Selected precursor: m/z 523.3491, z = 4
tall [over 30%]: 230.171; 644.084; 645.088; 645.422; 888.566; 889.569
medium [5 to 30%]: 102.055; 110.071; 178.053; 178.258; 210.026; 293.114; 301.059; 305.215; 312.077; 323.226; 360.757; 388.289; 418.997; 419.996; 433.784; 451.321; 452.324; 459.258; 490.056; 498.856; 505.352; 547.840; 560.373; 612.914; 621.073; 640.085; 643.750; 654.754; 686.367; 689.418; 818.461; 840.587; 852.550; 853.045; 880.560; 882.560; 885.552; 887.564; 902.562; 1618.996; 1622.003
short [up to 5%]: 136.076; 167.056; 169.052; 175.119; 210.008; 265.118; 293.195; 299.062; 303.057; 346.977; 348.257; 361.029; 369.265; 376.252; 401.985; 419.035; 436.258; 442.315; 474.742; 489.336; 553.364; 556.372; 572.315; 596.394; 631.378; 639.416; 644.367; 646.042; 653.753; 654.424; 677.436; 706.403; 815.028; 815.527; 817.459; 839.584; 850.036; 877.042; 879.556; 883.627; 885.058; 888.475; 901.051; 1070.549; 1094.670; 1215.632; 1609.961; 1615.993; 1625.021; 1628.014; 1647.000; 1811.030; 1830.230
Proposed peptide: [TMTpro]-K[TMTpro]EIDIK[TMTpro]K[TMTpro] - 0.90
Modifications: a TMTpro tag on the N-terminus, a TMTpro tag on K1, a TMTpro tag on K6 and a TMTpro tag on K7 | Error: +2.7 ppm | Bonds covered: 6 of 6 | Protein match: T-complex protein 1 subunit gamma (Cct3, P80318) | Observed mass: 2089.367 Da
Annotated peaks:
102.055 Imm-E
305.215 whole tag
369.265 b1++
433.784 b2++
442.315 y2++
451.321 y1
498.856 y3++
547.840 b4++
556.372 y4++
612.914 y5++
677.436 y6++
883.627 y2
1094.670 b4

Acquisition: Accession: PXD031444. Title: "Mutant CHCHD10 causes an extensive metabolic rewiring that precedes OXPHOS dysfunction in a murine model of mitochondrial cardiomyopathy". Source organism: Mus musculus. Experimental condition: material: heart. Proteins were digested with trypsin. Recorded with HCD fragmentation (instrument: Orbitrap Fusion Lumos).